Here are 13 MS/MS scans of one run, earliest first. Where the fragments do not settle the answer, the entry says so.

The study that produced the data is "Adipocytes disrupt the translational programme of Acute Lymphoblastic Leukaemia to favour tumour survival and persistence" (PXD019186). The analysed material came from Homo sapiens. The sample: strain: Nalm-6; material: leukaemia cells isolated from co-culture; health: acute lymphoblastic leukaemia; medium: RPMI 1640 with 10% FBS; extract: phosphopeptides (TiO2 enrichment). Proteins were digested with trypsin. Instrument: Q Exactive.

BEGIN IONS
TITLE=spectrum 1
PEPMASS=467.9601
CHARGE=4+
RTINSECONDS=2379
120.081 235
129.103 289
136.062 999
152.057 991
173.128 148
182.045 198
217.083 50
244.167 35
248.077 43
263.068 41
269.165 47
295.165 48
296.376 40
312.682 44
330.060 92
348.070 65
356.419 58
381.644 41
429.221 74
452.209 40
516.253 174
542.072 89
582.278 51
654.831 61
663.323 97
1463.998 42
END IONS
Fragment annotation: 129.103 is y1-H2O, 244.167 is y2, 263.068 is b2, 269.165 is y4²⁺, 312.682 is y5²⁺, 654.831 is y12-H3PO4²⁺
Ranking: {"DM[Oxidation]SLKDS[Phospho]GSDLSHRPK": "35%", "DM[Oxidation]SLKDSGS[Phospho]DLSHRPK": "35%", "DM[Oxidation]S[Phospho]LKDSGSDLSHRPK": "10%"}

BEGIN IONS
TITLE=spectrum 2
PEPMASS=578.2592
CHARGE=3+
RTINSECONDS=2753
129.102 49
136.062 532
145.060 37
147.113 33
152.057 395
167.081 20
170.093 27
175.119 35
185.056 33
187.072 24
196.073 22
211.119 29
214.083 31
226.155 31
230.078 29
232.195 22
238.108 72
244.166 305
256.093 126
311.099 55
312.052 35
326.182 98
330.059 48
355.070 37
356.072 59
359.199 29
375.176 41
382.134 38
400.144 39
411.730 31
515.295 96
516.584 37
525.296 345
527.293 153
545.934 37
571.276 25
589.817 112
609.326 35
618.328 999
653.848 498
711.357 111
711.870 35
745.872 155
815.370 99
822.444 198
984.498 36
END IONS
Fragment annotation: 145.060 is b2, 175.119 is y1, 187.072 is internal DA, 214.083 is b3-H3PO4, 400.144 is b5-H3PO4, 411.730 is y8²⁺, 525.296 is y10²⁺, 527.293 is y5, 589.817 is y11²⁺, 609.326 is y12-H2O²⁺, 618.328 is y12²⁺, 653.848 is y13²⁺, 711.357 is y14²⁺, 745.872 is y15-H3PO4²⁺, 822.444 is y8
Ranking: {"SGS[Phospho]DAGEARPPTPASPR": "98%"}
Monoisotopic mass: 1731.7577 Da | Error: -1.1 ppm

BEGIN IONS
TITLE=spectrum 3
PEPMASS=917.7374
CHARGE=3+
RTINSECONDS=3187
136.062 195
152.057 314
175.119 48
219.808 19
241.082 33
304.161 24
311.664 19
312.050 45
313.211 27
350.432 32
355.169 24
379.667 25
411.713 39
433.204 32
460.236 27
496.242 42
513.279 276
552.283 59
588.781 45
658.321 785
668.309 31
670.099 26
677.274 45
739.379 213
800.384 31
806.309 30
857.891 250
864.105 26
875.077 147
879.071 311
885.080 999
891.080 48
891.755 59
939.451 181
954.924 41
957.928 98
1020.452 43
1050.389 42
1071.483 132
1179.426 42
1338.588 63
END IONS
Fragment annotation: 175.119 is y1, 313.211 is b2, 411.713 is b7²⁺, 460.236 is b8²⁺, 496.242 is y5-NH3, 513.279 is y5, 552.283 is b10²⁺, 658.321 is b12²⁺, 739.379 is y7, 800.384 is b16-H3PO4²⁺, 857.891 is b17-H3PO4²⁺, 885.080 is precursor-H3PO4³⁺, 939.451 is y9, 957.928 is b19-H3PO4²⁺, 1338.588 is y14-H3PO4
Ranking: {"RREEGPPPPSPDGASS[Phospho]DAEPEPPSGR": "55%", "RREEGPPPPSPDGAS[Phospho]SDAEPEPPSGR": "35%"}

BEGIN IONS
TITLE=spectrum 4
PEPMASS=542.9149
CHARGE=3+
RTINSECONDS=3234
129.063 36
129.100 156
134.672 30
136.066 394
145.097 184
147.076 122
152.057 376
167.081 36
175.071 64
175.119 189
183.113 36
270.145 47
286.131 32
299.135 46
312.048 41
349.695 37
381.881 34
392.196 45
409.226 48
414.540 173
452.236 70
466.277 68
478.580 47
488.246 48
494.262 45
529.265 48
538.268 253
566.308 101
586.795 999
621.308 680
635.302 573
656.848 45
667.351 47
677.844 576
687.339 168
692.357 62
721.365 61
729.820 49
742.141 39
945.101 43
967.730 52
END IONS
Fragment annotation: 147.076 is a2, 175.071 is b2, 175.119 is y1, 270.145 is b3-H2O, 529.265 is y10-H2O²⁺, 538.268 is y10²⁺, 586.795 is y11²⁺, 621.308 is y12-H3PO4²⁺, 677.844 is y13-H3PO4²⁺, 687.339 is y7, 721.365 is y14-H3PO4²⁺
Ranking: {"SSLS[Phospho]PTMRPGTGAER": "99%"}
Monoisotopic mass: 1625.7233 Da | Error: -0.2 ppm

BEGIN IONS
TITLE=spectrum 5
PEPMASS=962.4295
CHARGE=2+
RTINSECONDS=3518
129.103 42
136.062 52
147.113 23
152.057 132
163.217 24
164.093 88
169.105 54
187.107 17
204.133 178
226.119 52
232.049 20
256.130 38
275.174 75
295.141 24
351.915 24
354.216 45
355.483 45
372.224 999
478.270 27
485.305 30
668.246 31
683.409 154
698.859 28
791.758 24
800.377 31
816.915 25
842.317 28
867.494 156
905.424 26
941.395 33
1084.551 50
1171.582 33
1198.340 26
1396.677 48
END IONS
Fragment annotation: 129.103 is y1-H2O, 147.113 is y1, 187.107 is b2, 204.133 is y2, 226.119 is internal PQ, 256.130 is b3-H2O, 275.174 is y3, 354.216 is y4-H2O, 372.224 is y4, 485.305 is y5, 683.409 is y7, 698.859 is y14²⁺, 867.494 is y9, 1084.551 is y11, 1171.582 is y12, 1396.677 is y14
Ranking: {"VSSSS[Phospho]PQSGC[Carbamidomethyl]PSPTIPAGK": "50%", "VSS[Phospho]SSPQSGC[Carbamidomethyl]PSPTIPAGK": "30%", "VSSS[Phospho]SPQSGC[Carbamidomethyl]PSPTIPAGK": "15%"}

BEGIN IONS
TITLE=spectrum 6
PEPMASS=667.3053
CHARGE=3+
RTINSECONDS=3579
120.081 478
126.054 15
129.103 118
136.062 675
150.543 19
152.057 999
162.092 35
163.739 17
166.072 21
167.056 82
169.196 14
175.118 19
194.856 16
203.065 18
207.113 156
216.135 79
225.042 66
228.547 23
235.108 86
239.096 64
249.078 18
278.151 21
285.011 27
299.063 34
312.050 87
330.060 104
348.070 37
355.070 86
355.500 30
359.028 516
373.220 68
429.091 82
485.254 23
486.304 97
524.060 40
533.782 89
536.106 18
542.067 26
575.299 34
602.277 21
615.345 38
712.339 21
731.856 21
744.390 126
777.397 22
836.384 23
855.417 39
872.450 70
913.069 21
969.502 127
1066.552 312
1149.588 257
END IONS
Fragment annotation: 120.081 is immonium F, 175.118 is y1, 207.113 is a2, 235.108 is b2, 373.220 is y3, 485.254 is y8²⁺, 486.304 is y4, 533.782 is y9²⁺, 575.299 is y10-H3PO4²⁺, 615.345 is y5, 731.856 is y12²⁺, 744.390 is y6, 836.384 is b8-H3PO4, 855.417 is y7-NH3, 872.450 is y7, 969.502 is y8, 1066.552 is y9, 1149.588 is y10-H3PO4
Ranking: {"FSDSTSKT[Phospho]PPQEELPTR": "95%"}
Monoisotopic mass: 1998.8936 Da | Error: +0.3 ppm

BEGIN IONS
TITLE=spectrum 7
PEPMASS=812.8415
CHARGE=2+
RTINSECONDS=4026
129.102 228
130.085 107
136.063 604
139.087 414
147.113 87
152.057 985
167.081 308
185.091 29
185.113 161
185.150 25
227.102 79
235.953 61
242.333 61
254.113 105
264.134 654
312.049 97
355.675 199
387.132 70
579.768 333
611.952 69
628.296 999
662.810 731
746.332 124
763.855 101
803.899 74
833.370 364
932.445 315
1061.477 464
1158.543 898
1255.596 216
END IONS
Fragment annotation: 129.102 is y1-H2O, 130.085 is y1-NH3, 147.113 is y1, 185.091 is b2-H2O, 227.102 is internal PE, 579.768 is y10²⁺, 628.296 is y11²⁺, 662.810 is y12-H3PO4²⁺, 746.332 is y6, 763.855 is precursor-H3PO4²⁺, 833.370 is y7, 932.445 is y8, 1061.477 is y9, 1158.543 is y10, 1255.596 is y11
Ranking: {"TTS[Phospho]PPEVSGYSYEK": "85%", "T[Phospho]TSPPEVSGYSYEK": "10%"}
Monoisotopic mass: 1623.6705 Da | Error: -1.3 ppm

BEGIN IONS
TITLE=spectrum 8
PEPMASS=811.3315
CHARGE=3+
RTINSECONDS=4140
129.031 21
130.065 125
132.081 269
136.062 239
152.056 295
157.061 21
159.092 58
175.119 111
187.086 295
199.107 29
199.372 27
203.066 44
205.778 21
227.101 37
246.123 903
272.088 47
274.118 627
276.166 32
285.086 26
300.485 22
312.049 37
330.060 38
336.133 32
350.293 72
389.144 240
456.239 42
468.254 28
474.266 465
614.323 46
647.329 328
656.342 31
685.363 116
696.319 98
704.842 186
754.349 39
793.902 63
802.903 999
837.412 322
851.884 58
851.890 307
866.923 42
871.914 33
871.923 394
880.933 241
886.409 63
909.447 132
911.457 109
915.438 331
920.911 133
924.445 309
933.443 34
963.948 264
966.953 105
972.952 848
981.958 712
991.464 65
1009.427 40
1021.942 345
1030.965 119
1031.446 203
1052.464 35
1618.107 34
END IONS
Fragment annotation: 159.092 is immonium W, 175.119 is y1, 199.107 is internal PT, 203.066 is internal DS, 227.101 is internal PE, 246.123 is a2, 274.118 is b2, 276.166 is y2, 389.144 is b3, 468.254 is internal PVDR, 474.266 is y4, 614.323 is y6-H3PO4, 647.329 is y12-H3PO4²⁺, 685.363 is y7-H3PO4, 696.319 is y12²⁺, 704.842 is y13-H3PO4²⁺, 802.903 is y15-H3PO4²⁺, 851.890 is y15²⁺, 886.409 is y16-H3PO4²⁺, 911.457 is y9-H3PO4, 1009.427 is y9
Ranking: {"SWDSSS[Phospho]PVDRPEPEAAS[Phospho]PTTR": "90%", "SWDS[Phospho]SSPVDRPEPEAAS[Phospho]PTTR": "5%"}
Monoisotopic mass: 2430.9730 Da | Error: -0.1 ppm

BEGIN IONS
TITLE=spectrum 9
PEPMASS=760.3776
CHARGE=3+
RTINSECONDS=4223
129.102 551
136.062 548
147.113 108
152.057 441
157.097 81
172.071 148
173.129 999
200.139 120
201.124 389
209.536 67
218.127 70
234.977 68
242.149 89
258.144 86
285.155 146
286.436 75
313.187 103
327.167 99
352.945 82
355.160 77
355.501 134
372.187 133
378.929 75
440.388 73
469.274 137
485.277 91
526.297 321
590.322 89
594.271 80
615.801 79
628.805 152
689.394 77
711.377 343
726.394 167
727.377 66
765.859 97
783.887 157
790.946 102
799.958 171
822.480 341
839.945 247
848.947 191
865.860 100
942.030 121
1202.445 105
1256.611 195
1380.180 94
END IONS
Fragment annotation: 129.102 is y1-H2O, 147.113 is y1, 173.129 is a2, 201.124 is b2, 258.144 is b3, 285.155 is internal LGN, 313.187 is internal LQA, 355.160 is b4-NH3, 372.187 is b4, 469.274 is y4, 485.277 is b5, 526.297 is y5, 628.805 is y12-H3PO4²⁺, 822.480 is y8, 848.947 is y16-H3PO4²⁺, 1256.611 is y12-H3PO4
Ranking: {"SLGNILQAKPTS[Phospho]S[Phospho]PAKGPPQK": "45%", "SLGNILQAKPT[Phospho]SS[Phospho]PAKGPPQK": "35%", "SLGNILQAKPT[Phospho]S[Phospho]SPAKGPPQK": "10%"}

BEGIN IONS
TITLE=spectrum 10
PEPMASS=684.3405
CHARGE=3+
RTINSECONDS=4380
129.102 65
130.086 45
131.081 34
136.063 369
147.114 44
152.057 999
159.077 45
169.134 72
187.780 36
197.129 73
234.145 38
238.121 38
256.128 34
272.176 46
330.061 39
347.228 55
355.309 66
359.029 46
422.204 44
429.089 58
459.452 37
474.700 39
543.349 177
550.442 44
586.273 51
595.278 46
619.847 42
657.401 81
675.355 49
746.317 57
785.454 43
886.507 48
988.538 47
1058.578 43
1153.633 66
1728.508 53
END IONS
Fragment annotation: 129.102 is y1-H2O, 130.086 is y1-NH3, 131.081 is a2, 147.114 is y1, 159.077 is b2, 234.145 is y2, 238.121 is b3-H2O, 256.128 is b3, 272.176 is y5²⁺, 347.228 is y3, 543.349 is y5, 657.401 is y6, 785.454 is y7, 886.507 is y8, 1058.578 is y10
Ranking: {"ASPVTTS[Phospho]PTAATTQNPVLSK": "70%", "ASPVTT[Phospho]SPTAATTQNPVLSK": "10%", "ASPVT[Phospho]TSPTAATTQNPVLSK": "10%", "ASPVTTSPT[Phospho]AATTQNPVLSK": "5%"}

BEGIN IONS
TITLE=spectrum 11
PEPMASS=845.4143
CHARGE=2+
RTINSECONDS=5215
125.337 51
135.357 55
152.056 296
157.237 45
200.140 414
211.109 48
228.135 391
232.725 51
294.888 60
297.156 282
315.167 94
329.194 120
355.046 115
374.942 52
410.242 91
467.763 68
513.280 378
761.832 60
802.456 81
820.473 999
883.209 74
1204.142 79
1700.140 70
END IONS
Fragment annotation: 200.140 is a2, 211.109 is b2-NH3, 228.135 is b2, 297.156 is b3-H2O, 315.167 is b3, 329.194 is y3, 410.242 is b4-H2O, 513.280 is y5, 802.456 is y8-H2O, 820.473 is y8
Ranking: {"NLSLSSST[Phospho]PPLPSPGR": "25%", "NLSLSS[Phospho]STPPLPSPGR": "25%", "NLSLS[Phospho]SSTPPLPSPGR": "20%", "NLSLSSS[Phospho]TPPLPSPGR": "15%"}

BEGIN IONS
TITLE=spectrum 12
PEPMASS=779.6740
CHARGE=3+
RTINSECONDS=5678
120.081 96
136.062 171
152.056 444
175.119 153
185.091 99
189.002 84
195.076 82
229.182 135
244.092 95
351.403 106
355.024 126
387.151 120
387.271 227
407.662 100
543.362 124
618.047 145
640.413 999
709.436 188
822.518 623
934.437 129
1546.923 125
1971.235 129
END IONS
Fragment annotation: 175.119 is y1, 185.091 is b2, 387.151 is b4, 387.271 is y3, 543.362 is y5, 640.413 is y6, 709.436 is y7-H3PO4, 822.518 is y8-H3PO4
Ranking: {"SPSDEGPGSMGDDGQLS[Phospho]PGVLVR": "90%"}
Monoisotopic mass: 2335.9992 Da | Error: +0.4 ppm

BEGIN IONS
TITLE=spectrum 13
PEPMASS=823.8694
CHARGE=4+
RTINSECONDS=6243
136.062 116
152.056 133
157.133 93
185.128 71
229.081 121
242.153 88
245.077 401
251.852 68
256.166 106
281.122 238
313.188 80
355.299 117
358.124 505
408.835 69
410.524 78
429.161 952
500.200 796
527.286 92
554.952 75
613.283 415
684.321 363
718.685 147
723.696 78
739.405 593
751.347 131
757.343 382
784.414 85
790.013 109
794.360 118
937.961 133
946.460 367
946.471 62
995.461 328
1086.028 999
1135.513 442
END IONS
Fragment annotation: 157.133 is internal AL-CO, 185.128 is internal AL, 229.081 is b2, 245.077 is internal DE, 256.166 is internal AAL, 313.188 is internal ALQ, 358.124 is b3, 429.161 is b4, 500.200 is b5, 613.283 is b6, 684.321 is b7, 739.405 is y7, 790.013 is y24³⁺, 946.471 is y20-H3PO4²⁺, 995.461 is y20²⁺, 1135.513 is y24-H3PO4²⁺
Ranking: {"[Acetyl]-ADEAALALQPGGS[Phospho]PS[Phospho]AAGADREAASSPAGEPLR": "65%", "[Acetyl]-ADEAALALQPGGS[Phospho]PSAAGADREAASS[Phospho]PAGEPLR": "15%"}